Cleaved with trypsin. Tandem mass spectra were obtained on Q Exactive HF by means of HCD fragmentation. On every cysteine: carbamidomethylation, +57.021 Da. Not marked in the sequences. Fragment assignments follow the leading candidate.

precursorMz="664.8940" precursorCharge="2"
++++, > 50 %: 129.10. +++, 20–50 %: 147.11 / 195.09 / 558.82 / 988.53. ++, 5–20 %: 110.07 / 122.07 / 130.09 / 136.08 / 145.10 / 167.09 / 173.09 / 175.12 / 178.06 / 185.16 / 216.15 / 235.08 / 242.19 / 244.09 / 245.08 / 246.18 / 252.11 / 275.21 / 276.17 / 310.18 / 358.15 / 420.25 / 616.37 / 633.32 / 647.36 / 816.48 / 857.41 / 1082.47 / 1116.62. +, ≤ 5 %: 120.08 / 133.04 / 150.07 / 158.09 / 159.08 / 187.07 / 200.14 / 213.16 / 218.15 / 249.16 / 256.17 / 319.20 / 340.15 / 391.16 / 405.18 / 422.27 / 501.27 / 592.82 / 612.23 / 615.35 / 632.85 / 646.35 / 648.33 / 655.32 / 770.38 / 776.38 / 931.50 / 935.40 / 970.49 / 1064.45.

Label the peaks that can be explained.
147.11 y1; 218.15 y2; 319.20 y3; 420.25 y4; 616.37 y6; 816.48 y8; 931.50 y9; 988.53 y10; 1116.62 y11; 558.82 y11(2+); 615.35 y12(2+); 213.16 b2; 129.10 y1-18; 130.09 y1-17; 200.14 y2-18; 185.16 a2

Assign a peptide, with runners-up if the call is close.
VLKGDSLPVTTAK
Estimated confidence: high, 99%

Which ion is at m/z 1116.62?
The signal at m/z 1116.62 is annotated y11: the last 11 residues (KGDSLPVTTAK), charge 1+.

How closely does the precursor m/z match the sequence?
+1.8 ppm, based on a calculated m/z of 664.8928.

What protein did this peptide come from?
Mg-protoporphyrin IX chelatase (LOC100826370, I1H168), residues 158 to 170.

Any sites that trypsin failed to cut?
1 missed: after K3.